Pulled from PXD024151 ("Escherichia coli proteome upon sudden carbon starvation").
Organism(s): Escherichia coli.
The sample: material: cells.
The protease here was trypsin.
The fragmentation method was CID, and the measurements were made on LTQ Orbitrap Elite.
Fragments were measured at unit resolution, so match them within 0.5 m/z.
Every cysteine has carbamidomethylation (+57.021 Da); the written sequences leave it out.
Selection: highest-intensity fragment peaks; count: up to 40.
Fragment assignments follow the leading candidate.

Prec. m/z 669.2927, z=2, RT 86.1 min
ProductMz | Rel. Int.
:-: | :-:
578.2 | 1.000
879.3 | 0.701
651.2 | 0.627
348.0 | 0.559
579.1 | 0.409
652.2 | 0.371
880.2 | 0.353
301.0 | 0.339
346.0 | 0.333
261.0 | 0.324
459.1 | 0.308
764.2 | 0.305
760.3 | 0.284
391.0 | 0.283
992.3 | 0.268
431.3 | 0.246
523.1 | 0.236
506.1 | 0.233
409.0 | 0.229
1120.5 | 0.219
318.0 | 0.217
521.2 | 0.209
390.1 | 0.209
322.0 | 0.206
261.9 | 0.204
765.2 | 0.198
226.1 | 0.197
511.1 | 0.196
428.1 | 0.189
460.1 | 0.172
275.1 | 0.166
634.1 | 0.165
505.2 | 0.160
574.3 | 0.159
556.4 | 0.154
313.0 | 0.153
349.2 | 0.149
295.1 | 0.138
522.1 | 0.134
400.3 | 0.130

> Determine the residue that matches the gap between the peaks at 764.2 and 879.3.
A difference of 115.1 is observed; it matches aspartate (D), residue mass 115.0.

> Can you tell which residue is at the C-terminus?
Arginine, i.e. R.

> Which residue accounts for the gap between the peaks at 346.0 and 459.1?
Gap 113.1: leucine or isoleucine (L/I), residue mass 113.1.

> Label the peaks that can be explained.
390.1 → y3
521.2 → y4
578.2 → y5
764.2 → y6
879.3 → y7
992.3 → y8
1120.5 → y10
275.1 → b3
346.0 → b4
459.1 → b5
760.3 → b7
318.0 → a4
579.1 → y5 M+1
880.2 → y7 M+1

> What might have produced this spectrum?
1. GCGALDWGMQSR: 99%

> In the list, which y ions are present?
y3, y4, y5, y6, y7, y8 and y10.

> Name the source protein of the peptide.
3-hydroxy-5-phosphonooxypentane-2,4-dione thiolase (lsrF, Q8XAZ1), residues 28 to 39.

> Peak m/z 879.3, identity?
The ion at m/z 879.3 is y7, corresponding to the last 7 residues (DWGMQSR), charge 1+.